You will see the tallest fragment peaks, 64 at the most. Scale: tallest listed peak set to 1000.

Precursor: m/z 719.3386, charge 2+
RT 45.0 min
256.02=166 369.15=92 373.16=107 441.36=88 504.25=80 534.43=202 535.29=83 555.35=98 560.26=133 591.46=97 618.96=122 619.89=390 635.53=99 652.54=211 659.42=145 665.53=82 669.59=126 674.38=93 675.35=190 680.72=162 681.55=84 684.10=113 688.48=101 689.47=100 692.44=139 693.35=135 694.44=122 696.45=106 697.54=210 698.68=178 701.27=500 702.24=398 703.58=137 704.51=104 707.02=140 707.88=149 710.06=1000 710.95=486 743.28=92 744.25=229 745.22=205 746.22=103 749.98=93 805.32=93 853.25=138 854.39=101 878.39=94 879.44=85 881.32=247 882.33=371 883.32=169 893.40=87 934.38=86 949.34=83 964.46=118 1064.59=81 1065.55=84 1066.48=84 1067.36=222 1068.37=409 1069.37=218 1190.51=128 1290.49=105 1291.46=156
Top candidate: (fo)-SWTAADM(ox)AAQITK
Confidence in the match: 20%
Other possibilities: SWT(fo)AADM(ox)AAQITK (5%)
Same sequence; the site is what is uncertain.
Neutral mass: 1436.663 Da
Fragment assignments, taking the likeliest candidate: {"y5": 560.26, "precursor-18(2+)": 710.06, "b8": 878.39, "y8": 893.40, "b9": 949.34, "y9": 964.46, "b11": 1190.51, "b12": 1291.46}

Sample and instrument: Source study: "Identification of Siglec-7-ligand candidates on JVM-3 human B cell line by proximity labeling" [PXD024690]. Taxonomy: Homo sapiens. Siglec-7-Fc/anti-FLAG-HRP proximity biotin-tyramide labeling of JVM-3 cells; streptavidin pull-down, short SDS-PAGE, in-gel trypsin digestion; LC-MS/MS on Orbitrap Elite. Sample conditions: strain: JVM-3; material: cells; treatment: Siglec-7-Fc bait; extract: streptavidin pull-down of proximity-biotinylated proteins. The protease here was trypsin. These are CID spectra acquired on LTQ Orbitrap Elite. Fragment masses are of low resolution, good to about 0.5 m/z.